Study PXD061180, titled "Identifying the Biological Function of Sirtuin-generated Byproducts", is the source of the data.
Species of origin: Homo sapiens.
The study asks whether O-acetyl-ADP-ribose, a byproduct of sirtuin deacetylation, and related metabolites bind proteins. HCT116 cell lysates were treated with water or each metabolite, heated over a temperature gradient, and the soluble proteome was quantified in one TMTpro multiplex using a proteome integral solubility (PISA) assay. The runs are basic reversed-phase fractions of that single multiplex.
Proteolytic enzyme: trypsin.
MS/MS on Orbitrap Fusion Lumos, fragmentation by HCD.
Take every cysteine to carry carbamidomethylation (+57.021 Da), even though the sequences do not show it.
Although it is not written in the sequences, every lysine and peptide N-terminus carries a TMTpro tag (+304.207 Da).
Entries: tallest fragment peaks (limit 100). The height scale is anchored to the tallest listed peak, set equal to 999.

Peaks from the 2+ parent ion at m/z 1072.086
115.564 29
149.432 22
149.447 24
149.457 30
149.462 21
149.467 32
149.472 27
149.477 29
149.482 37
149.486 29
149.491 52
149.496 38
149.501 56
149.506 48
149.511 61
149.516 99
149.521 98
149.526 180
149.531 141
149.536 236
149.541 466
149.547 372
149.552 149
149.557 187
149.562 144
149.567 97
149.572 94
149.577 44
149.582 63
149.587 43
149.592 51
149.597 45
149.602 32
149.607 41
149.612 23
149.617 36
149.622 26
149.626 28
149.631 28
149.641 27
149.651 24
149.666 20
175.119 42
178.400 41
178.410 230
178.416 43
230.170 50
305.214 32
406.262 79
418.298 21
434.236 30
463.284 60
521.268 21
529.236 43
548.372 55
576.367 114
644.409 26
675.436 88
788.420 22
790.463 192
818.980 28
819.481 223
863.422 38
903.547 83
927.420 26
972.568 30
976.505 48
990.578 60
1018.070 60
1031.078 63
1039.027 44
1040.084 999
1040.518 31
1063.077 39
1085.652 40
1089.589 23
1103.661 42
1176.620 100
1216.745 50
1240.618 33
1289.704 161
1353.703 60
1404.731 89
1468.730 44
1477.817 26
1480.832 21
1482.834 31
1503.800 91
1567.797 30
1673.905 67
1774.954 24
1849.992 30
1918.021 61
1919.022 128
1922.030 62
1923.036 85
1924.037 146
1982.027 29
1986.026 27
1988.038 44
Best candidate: TGIVDISILTTGM(+15.99)SATSR
Estimated confidence: confident, 99%
Chemical formula: C84[13C]7H160N22[15N]2O32S | Matched intensity: 37% | Bond coverage: 12 of 17 | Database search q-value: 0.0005 | Order taken from the database: T10-M13, A15-S17
What each peak is:
y1	175.119
y4	434.236
y5	521.268
y9	927.420
y12	1240.618
y13	1353.703
y14	1468.730
y15	1567.797
b1	406.262
b2	463.284
b3	576.367
b4	675.436
b5	790.463
b6	903.547
b7	990.578
b8	1103.661
b9	1216.745
y9-64	863.422
y10-64	976.505
y11-64	1089.589
y12-64	1176.620
y13-64	1289.704
y14-64	1404.731
y15-64	1503.800
y17-64	1673.905
b7-18	972.568
b8-18	1085.652
a3	548.372
p-64^2	1040.084
p-18^2	1063.077
tag ion	305.214